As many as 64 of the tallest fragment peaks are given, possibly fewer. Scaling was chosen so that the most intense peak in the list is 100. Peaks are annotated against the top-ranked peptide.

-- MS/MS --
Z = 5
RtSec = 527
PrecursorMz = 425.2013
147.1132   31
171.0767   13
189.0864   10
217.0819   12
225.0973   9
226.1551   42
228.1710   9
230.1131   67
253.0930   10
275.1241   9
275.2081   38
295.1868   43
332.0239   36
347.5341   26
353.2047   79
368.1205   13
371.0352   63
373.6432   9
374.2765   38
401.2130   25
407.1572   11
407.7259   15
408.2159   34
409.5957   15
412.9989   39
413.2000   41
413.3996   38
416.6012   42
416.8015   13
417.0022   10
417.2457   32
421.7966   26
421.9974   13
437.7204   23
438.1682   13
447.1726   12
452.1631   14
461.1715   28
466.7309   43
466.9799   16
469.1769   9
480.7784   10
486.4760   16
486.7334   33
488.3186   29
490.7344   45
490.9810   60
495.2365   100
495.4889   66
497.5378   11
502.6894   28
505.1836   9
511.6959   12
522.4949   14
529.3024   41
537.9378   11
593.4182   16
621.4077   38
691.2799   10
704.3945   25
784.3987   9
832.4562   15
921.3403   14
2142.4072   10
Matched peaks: y1+ 147.1132 | b5+++ 217.0819 | y2+ 275.2081 | y5++ 295.1868 | y9+++ 353.2047 | int DDH 368.1205 | y3+ 374.2765 | y7-H2O++ 407.7259 | y7-NH3++ 408.2159 | precursor-NH3^5 421.7966 | precursor-NH3^5 13C 421.9974 | int DHHG 447.1726 | y8++ 480.7784 | y4+ 488.3186 | y9++ 529.3024 | y6+ 704.3945 | y7+ 832.4562
Ranked matches:
1) (carb)-TDDHHGTEEPKQDTNVKK (secure)
Elemental formula: C86H136N28O35 | Share of listed intensity explained: 28% | Bonds covered: 10 of 17 | Species: Homo sapiens | Order taken from the database: T1-H5, G6-E9

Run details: The material is from Homo sapiens. Proteolytic enzyme: trypsin. Peptide fragmentation: HCD.